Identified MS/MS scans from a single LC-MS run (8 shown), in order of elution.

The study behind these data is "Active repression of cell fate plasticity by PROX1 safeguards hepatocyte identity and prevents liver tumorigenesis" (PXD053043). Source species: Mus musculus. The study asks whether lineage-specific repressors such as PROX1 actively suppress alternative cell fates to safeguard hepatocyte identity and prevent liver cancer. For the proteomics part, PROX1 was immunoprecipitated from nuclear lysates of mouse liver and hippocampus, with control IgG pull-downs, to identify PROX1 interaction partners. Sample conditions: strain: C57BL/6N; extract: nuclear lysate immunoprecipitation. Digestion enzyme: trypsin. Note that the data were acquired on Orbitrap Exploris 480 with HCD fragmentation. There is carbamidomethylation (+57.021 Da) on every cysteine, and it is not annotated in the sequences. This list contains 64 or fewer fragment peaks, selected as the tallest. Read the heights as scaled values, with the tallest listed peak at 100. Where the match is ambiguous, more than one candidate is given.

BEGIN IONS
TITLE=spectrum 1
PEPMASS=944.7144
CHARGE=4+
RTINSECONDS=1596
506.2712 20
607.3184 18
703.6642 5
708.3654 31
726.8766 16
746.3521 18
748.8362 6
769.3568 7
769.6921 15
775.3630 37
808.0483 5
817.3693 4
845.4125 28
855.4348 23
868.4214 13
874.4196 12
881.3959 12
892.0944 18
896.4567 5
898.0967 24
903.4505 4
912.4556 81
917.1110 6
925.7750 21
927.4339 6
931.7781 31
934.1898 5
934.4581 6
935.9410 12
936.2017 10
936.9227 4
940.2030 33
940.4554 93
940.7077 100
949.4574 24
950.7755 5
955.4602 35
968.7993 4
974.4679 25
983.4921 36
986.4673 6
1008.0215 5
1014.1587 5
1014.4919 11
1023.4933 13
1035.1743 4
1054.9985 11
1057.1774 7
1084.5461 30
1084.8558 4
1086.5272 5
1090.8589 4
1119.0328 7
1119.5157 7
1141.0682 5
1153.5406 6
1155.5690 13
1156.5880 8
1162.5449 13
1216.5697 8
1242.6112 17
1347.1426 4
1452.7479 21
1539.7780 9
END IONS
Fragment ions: y4 = 506.2712, y5 = 607.3184, y6 = 708.3654, y7 = 855.4348, y8 = 912.4556, y9 = 983.4921, y10 = 1084.5461, y11 = 1155.5690, y12 = 1242.6112, y14 = 1452.7479, y14(2+) = 726.8766, y15 = 1539.7780, y19(2+) = 1008.0215, y36(3+) = 1216.5697, b16(2+) = 748.8362, b17(2+) = 817.3693, b18(2+) = 881.3959, b20(2+) = 986.4673, b21(2+) = 1054.9985, b21(3+) = 703.6642, b22(2+) = 1119.0328, b22(3+) = 746.3521, b23(2+) = 1162.5449, b23(3+) = 775.3630, b25(3+) = 845.4125, b26(3+) = 874.4196, b27(3+) = 898.0967, b28(3+) = 931.7781, b29(3+) = 955.4602, b30(3+) = 974.4679, b31(3+) = 1023.4933, b32(3+) = 1057.1774, b33(3+) = 1090.8589, b23-H2O(2+) = 1153.5406, parent-H2O(4+) = 940.2030, parent-NH3(4+) = 940.4554, parent-NH3(4+) M+1 = 940.7077
Leading candidate: KNSSEQSASGPATGGHHQPLHQSPLSATAGFTTPSFR
Chance of being right: 90%
Could also be: none close
PTMs: none; Bonds covered: 17 of 36

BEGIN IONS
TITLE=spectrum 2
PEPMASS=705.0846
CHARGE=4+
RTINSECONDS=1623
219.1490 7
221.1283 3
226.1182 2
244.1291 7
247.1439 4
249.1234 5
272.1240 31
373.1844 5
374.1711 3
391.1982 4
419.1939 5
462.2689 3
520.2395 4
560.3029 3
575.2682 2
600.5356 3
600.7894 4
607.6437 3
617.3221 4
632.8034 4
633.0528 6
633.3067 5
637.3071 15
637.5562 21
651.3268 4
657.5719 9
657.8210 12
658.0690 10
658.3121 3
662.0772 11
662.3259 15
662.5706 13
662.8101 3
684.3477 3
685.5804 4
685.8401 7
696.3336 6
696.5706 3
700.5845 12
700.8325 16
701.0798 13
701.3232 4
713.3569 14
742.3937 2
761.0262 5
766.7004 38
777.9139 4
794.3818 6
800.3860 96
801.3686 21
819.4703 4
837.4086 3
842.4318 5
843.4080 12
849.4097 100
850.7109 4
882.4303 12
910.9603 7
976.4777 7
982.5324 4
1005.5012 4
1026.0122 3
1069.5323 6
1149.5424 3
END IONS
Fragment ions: y4 = 462.2689, y7 = 819.4703, y8 = 982.5324, y9(2+) = 560.3029, y10(2+) = 617.3221, y12(2+) = 742.3937, y13(2+) = 777.9139, y14(2+) = 842.4318, y15(2+) = 910.9603, y15(3+) = 607.6437, y16(2+) = 976.4777, y16(3+) = 651.3268, y17(2+) = 1026.0122, y17(3+) = 684.3477, y18(2+) = 1069.5323, y18(3+) = 713.3569, y19(2+) = 1149.5424, y19(3+) = 766.7004, y20(3+) = 800.3860, y21(3+) = 849.4097, y21(4+) = 637.3071, y22(3+) = 882.4303, y22(4+) = 662.0772, b3 = 272.1240, b4 = 419.1939, b5 = 520.2395, a3 = 244.1291, a4 = 391.1982, parent-H2O(4+) = 700.5845, parent-NH3(4+) = 700.8325, internal VF-CO = 219.1490, internal FT-CO = 221.1283, internal VF = 247.1439, internal FT = 249.1234, y21(4+) M+1 = 637.5562, y22(4+) M+1 = 662.3259, y22(4+) M+2 = 662.5706, parent-NH3(4+) M+1 = 701.0798
Leading candidate: GDVFTCSVMHEALHNHYTQKSISR
Chance of being right: 99%
Could also be: none close
PTMs: only the fixed ones; Bonds covered: 16 of 23

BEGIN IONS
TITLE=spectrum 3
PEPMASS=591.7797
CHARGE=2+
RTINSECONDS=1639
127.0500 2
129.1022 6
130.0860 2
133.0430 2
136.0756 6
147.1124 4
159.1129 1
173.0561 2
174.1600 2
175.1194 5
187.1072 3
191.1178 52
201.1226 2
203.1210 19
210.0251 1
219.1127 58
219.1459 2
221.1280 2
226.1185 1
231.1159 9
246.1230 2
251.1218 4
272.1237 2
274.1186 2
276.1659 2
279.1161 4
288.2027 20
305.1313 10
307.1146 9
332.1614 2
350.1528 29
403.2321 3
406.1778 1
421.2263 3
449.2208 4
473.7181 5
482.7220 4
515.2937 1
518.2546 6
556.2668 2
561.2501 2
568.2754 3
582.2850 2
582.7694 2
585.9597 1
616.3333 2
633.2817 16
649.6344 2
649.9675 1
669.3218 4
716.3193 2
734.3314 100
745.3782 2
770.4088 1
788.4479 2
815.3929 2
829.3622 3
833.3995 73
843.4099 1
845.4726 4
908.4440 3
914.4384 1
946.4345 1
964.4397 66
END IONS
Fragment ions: y1 = 175.1194, y2 = 288.2027, y3 = 403.2321, y4 = 518.2546, y5 = 633.2817, y6 = 734.3314, y7 = 833.3995, y8 = 964.4397, y8(2+) = 482.7220, b2 = 219.1127, b3 = 350.1528, b4 = 449.2208, y6-H2O = 716.3193, y7-H2O = 815.3929, y8-H2O = 946.4345, y8-H2O(2+) = 473.7181, a2 = 191.1178, a4 = 421.2263, parent-H2O(2+) = 582.7694, internal VT = 201.1226, internal MV-CO = 203.1210, internal MV = 231.1159, internal FM-CO = 251.1218, internal FM = 279.1161, internal MVT = 332.1614
Leading candidate: AFMVTDDDIR
Chance of being right: 99%
Could also be: none close
PTMs: none; Bonds covered: 8 of 9

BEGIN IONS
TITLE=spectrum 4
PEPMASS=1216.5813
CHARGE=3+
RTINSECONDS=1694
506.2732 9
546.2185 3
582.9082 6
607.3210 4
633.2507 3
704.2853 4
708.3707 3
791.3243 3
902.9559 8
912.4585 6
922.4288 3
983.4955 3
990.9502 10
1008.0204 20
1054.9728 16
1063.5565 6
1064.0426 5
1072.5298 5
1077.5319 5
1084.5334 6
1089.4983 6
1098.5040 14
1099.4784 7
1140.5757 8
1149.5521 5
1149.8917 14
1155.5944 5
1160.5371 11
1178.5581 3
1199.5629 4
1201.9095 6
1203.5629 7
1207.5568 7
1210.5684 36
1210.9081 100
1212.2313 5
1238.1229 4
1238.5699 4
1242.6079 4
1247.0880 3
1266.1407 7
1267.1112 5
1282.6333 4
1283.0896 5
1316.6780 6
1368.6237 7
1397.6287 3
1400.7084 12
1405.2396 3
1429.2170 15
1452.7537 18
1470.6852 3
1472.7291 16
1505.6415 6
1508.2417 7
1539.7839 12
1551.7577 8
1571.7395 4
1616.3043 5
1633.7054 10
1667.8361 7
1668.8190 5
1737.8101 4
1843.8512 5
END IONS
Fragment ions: y4 = 506.2732, y5 = 607.3210, y6 = 708.3707, y8 = 912.4585, y9 = 983.4955, y10 = 1084.5334, y11 = 1155.5944, y12 = 1242.6079, y14 = 1452.7537, y15 = 1539.7839, y16 = 1667.8361, y17(2+) = 902.9559, y19(2+) = 1008.0204, y21(2+) = 1140.5757, y24(2+) = 1266.1407, y25(2+) = 1316.6780, y27(2+) = 1400.7084, y28(2+) = 1429.2170, y29(2+) = 1472.7291, y30(2+) = 1508.2417, y31(2+) = 1551.7577, y34(3+) = 1149.5521, b5 = 546.2185, b6 = 633.2507, b7 = 704.2853, b8 = 791.3243, b16 = 1505.6415, b17 = 1633.7054, b19 = 1843.8512, b19(2+) = 922.4288, b20(2+) = 990.9502, b21(2+) = 1054.9728, b22(2+) = 1098.5040, b24(2+) = 1203.5629, b25(2+) = 1247.0880, b28(2+) = 1368.6237, b30(2+) = 1470.6852, b32(2+) = 1571.7395, y20-NH3(2+) = 1063.5565, b12-H2O = 1099.4784, b22-H2O(2+) = 1089.4983, b25-NH3(2+) = 1238.5699, parent-H2O(3+) = 1210.5684, parent-NH3(3+) = 1210.9081, y34(3+) M+1 = 1149.8917
Leading candidate: NSSEQSASGPATGGHHQPLHQSPLSATAGFTTPSFR
Chance of being right: 99%
Could also be: none close
PTMs: none; Bonds covered: 23 of 35

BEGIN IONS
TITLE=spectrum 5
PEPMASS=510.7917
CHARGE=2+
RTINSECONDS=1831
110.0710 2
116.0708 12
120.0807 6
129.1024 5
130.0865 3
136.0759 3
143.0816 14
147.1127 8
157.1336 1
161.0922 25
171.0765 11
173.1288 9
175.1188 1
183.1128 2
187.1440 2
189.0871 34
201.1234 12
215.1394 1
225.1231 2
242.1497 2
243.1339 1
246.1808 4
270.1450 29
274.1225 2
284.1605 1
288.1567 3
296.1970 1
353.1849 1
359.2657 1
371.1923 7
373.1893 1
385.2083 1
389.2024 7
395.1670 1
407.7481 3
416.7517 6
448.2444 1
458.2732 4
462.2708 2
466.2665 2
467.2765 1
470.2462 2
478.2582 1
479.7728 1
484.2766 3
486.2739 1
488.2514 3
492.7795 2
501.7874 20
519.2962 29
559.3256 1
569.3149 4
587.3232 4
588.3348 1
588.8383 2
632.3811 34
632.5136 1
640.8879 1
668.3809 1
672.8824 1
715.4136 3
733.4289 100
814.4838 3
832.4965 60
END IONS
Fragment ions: y1 = 147.1127, y2 = 246.1808, y4 = 519.2962, y5 = 632.3811, y6 = 733.4289, b2 = 201.1234, b3 = 288.1567, b4 = 389.2024, y1-H2O = 129.1024, y1-NH3 = 130.0865, y6-H2O = 715.4136, b2-H2O = 183.1128, b3-H2O = 270.1450, b4-H2O = 371.1923, b5-H2O = 484.2766, a2 = 173.1288, parent-H2O(2+) = 501.7874, internal ST-CO = 161.0922, internal ST-H2O = 171.0765, internal TL-CO = 187.1440, internal ST = 189.0871, internal TL = 215.1394, internal SWV = 373.1893, internal LSWV = 486.2739, internal TLSW = 488.2514
Leading candidate: LSSTLSWVK
Chance of being right: 99%
Could also be: none close
PTMs: none; Bonds covered: 6 of 8

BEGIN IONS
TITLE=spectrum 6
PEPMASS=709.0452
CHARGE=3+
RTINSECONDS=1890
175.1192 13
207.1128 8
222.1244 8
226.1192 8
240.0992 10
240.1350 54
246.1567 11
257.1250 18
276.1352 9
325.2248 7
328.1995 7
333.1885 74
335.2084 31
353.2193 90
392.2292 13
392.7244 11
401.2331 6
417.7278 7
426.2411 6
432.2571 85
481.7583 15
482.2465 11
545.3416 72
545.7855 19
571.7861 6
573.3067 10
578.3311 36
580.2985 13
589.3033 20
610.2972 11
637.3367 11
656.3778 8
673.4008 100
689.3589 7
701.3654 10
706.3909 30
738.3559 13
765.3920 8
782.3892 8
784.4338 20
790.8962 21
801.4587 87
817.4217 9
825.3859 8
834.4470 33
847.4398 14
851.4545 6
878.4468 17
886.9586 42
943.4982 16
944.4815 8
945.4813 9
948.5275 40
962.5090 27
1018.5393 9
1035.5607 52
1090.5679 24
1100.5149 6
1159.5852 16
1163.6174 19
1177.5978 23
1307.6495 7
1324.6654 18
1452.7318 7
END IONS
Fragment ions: y1 = 175.1192, y2 = 246.1567, y3 = 333.1885, y4 = 432.2571, y5 = 545.3416, y6 = 673.4008, y7 = 801.4587, y7(2+) = 401.2331, y8 = 948.5275, y9 = 1035.5607, y10 = 1163.6174, y15(2+) = 886.9586, y16(2+) = 943.4982, b2 = 240.1350, b3 = 353.2193, b5 = 578.3311, b6 = 706.3909, b7 = 834.4470, b7(2+) = 417.7278, b8 = 962.5090, b8(2+) = 481.7583, b9 = 1090.5679, b9(2+) = 545.7855, b10 = 1177.5978, b10(2+) = 589.3033, b11 = 1324.6654, b12 = 1452.7318, b13(2+) = 790.8962, b14(2+) = 847.4398, y6-NH3 = 656.3778, y6-H2O(2+) = 328.1995, y7-NH3 = 784.4338, y7-H2O(2+) = 392.2292, y7-NH3(2+) = 392.7244, y9-NH3 = 1018.5393, y10-H2O(2+) = 573.3067, y11-H2O(2+) = 637.3367, y12-H2O(2+) = 701.3654, y13-H2O(2+) = 765.3920, y15-NH3(2+) = 878.4468, b2-H2O = 222.1244, b3-H2O = 335.2084, b6-NH3 = 689.3589, b7-NH3 = 817.4217, b8-NH3 = 945.4813, b10-H2O = 1159.5852, b10-H2O(2+) = 580.2985, b11-NH3 = 1307.6495, b13-NH3(2+) = 782.3892, a3 = 325.2248, internal PQ = 226.1192, internal QQ = 257.1250, internal FQ = 276.1352, internal PQQQQ = 610.2972, internal PQQQQQ = 738.3559
Leading candidate: [-17.0265]-QKLPQQQQQSFQQLVSAR
Chance of being right: 99%
Could also be: none close
PTMs: cyclisation to pyroglutamate on the N-terminus; Bonds covered: 15 of 17

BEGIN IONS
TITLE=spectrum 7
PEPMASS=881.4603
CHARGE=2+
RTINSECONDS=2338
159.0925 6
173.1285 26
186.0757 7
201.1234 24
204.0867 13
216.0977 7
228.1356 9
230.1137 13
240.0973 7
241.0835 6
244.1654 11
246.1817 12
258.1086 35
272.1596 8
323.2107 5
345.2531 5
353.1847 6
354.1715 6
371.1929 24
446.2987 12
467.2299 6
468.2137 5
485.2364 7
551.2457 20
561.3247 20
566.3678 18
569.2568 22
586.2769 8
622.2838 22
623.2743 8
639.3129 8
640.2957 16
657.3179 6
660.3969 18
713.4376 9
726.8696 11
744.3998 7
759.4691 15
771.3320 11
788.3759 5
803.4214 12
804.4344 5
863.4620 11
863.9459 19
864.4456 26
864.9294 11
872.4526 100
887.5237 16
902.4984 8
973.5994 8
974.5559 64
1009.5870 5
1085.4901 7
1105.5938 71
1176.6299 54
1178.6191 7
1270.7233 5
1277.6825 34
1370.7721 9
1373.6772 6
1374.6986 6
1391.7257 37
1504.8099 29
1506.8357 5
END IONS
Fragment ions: y2 = 246.1817, y3 = 345.2531, y4 = 446.2987, y5 = 561.3247, y6 = 660.3969, y7 = 759.4691, y8 = 887.5237, y9 = 974.5559, y10 = 1105.5938, y11 = 1176.6299, y12 = 1277.6825, y13 = 1391.7257, y14 = 1504.8099, b2 = 258.1086, b3 = 371.1929, b4 = 485.2364, b5 = 586.2769, b6 = 657.3179, y13-NH3 = 1374.6986, y14-NH3(2+) = 744.3998, b2-H2O = 240.0973, b2-NH3 = 241.0835, b3-H2O = 353.1847, b3-NH3 = 354.1715, b4-H2O = 467.2299, b4-NH3 = 468.2137, b5-NH3 = 569.2568, b6-H2O = 639.3129, b6-NH3 = 640.2957, b7-NH3 = 771.3320, b10-NH3 = 1085.4901, a2 = 230.1137, parent-H2O(2+) = 872.4526, internal TV-CO = 173.1285, internal TV = 201.1234, internal NT = 216.0977, internal LN = 228.1356
Leading candidate: QELNTAMSQVVDTVVK
Chance of being right: 99%
Could also be: none close
PTMs: none; Bonds covered: 13 of 15

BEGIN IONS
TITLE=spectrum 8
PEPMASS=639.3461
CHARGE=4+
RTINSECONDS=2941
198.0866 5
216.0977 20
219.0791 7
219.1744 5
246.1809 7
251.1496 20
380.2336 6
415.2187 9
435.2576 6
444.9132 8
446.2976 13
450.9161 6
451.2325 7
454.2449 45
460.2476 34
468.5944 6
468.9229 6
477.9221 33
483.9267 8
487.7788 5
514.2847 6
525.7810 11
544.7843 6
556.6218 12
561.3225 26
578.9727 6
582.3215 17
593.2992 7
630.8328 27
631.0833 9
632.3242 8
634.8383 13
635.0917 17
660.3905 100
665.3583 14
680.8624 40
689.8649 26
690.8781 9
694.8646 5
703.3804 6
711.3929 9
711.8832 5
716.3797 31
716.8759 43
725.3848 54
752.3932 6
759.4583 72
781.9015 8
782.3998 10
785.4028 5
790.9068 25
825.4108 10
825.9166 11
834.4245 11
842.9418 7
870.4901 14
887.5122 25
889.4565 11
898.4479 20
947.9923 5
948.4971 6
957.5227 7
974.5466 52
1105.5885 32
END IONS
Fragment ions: y2 = 246.1809, y4 = 446.2976, y5 = 561.3225, y6 = 660.3905, y7 = 759.4583, y7(2+) = 380.2336, y8 = 887.5122, y9 = 974.5466, y9(2+) = 487.7788, y10 = 1105.5885, b2 = 251.1496, b4 = 451.2325, b6 = 665.3583, b9(2+) = 525.7810, b10(2+) = 582.3215, b12(2+) = 689.8649, b12(3+) = 460.2476, b13(2+) = 725.3848, b13(3+) = 483.9267, b14(2+) = 790.9068, b15(2+) = 834.4245, b15(3+) = 556.6218, b16(2+) = 898.4479, b17(2+) = 947.9923, b17(3+) = 632.3242, y8-NH3 = 870.4901, y8-H2O(2+) = 435.2576, y9-NH3 = 957.5227, y10-NH3(2+) = 544.7843, b11-NH3(2+) = 630.8328, b12-H2O(2+) = 680.8624, b13-H2O(2+) = 716.3797, b13-NH3(2+) = 716.8759, b14-H2O(2+) = 781.9015, b14-NH3(2+) = 782.3998, b15-H2O(2+) = 825.4108, b15-NH3(2+) = 825.9166, b16-H2O(2+) = 889.4565, parent-H2O(4+) = 634.8383, parent-NH3(4+) = 635.0917, internal NT-H2O = 198.0866, internal NT = 216.0977, internal MS = 219.0791, internal LAET = 415.2187, b17(2+) M+1 = 948.4971
Leading candidate: HLAETLKQELNTAMSQVVDTVVK
Chance of being right: 99%
Could also be: none close
PTMs: none; Bonds covered: 14 of 22